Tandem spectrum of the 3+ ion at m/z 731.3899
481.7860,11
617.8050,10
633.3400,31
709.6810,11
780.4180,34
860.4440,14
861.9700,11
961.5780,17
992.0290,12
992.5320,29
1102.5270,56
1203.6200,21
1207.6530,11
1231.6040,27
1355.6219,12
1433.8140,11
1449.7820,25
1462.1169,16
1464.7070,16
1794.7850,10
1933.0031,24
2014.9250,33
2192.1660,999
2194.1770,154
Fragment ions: no ion series assigned
Assignment: unidentified
Neutral mass: 2191.148 Da

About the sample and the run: Organism: Homo sapiens. Cleavage enzyme: trypsin. Which instrument? maXis.